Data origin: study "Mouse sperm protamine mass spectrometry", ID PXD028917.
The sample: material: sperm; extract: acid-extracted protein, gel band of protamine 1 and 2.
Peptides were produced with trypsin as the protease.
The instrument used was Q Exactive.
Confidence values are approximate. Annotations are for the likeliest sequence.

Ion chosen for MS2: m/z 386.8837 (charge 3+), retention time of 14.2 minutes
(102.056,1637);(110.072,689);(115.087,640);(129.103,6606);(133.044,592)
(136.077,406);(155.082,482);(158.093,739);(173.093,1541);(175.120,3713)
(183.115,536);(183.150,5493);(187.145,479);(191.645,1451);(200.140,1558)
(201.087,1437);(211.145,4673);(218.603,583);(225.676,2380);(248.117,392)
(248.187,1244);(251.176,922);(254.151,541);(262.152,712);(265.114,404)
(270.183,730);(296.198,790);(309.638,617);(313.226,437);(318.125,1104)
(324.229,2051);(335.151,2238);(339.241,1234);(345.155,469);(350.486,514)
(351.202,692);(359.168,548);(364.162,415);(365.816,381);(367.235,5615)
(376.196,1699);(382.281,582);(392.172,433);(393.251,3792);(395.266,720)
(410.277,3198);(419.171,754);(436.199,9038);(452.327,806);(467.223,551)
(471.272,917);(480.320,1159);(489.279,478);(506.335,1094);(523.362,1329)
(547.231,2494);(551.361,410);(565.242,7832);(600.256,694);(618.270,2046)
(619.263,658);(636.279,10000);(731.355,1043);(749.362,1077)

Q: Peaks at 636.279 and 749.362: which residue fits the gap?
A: The two peaks differ by 113.083; this matches leucine or isoleucine (L/I), residue mass 113.084.

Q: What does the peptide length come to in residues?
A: It has 10 residues.

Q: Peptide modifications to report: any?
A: Yes, list carbamidomethylation on C9.

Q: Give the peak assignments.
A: y1 at 175.120 | y2 at 335.151 | y3 at 436.199 | y3²⁺ at 218.603 | y4 at 565.242 | y5 at 636.279 | y6 at 749.362 | b2 at 200.140 | b4 at 410.277 | b5 at 523.362 | y1-NH3 at 158.093 | y2-NH3 at 318.125 | y3-NH3 at 419.171 | y4-H2O at 547.231 | y5-H2O at 618.270 | y5-H2O²⁺ at 309.638 | y6-H2O at 731.355 | b2-NH3 at 183.115 | b4-NH3 at 393.251 | b5-NH3 at 506.335 | a4 at 382.281 | internal-AE-CO at 173.093 | internal-PI-CO at 183.150 | internal-AE at 201.087 | internal-PI at 211.145 | internal-PII at 324.229 | internal-KPI at 339.241 | internal-PIIA at 395.266 | internal-KPII at 452.327 | immonium E at 102.056 | immonium C(cam) at 133.044

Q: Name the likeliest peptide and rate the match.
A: {"AKPIIAETC[Carbamidomethyl]R": 0.95}